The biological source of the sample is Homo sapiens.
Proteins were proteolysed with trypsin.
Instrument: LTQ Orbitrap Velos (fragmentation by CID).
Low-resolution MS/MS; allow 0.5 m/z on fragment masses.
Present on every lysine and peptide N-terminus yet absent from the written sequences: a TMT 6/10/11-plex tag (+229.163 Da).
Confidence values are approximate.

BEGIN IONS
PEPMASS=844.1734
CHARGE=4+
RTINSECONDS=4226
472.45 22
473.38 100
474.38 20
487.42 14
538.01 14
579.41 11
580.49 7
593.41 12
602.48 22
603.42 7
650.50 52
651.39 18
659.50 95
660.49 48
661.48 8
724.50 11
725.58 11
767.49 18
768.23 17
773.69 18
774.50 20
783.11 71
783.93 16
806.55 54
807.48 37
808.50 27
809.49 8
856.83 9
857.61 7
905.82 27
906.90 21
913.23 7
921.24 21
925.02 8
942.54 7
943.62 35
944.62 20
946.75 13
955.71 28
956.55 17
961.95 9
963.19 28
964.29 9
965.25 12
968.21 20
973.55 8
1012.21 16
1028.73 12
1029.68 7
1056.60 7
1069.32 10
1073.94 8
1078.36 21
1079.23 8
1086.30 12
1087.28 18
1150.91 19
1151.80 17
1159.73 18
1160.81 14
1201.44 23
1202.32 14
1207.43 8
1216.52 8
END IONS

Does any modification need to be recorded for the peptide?
Negative.

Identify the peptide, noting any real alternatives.
TTFAWHTEDMDLYSINYLHFGEPK [very strong]

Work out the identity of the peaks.
473.38 y2; 602.48 y3; 659.50 y4; 806.55 y5; 943.62 y6; 472.45 y6(2+); 905.82 y13(2+); 963.19 y14(2+); 1028.73 y15(2+); 1086.30 y16(2+); 1201.44 y18(2+); 579.41 b3; 650.50 b4; 973.55 b6; 487.42 b6(2+); 538.01 b7(2+); 725.58 b10(2+); 783.11 b11(2+); 921.24 b13(2+); 1078.36 b16(2+); 1159.73 b17(2+); 1012.21 b15-18(2+); 767.49 y11(2+) or y17(3+); 1150.91 y17(2+) or b17-18(2+); 474.38 y2 M+1; 603.42 y3 M+1; 651.39 b4 M+1; 660.49 y4 M+1; 944.62 y6 M+1

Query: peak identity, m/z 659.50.
What appears at m/z 659.50 is y4, namely the last 4 residues (GEPK), charge 1+.

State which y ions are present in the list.
y2, y3, y4, y5, y6, y13, y14, y15, y16 and y18.

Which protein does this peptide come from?
Lysine-specific demethylase 4E (KDM4E, B2RXH2), residues 184 to 207 (not unique: other genes encoding it, 3).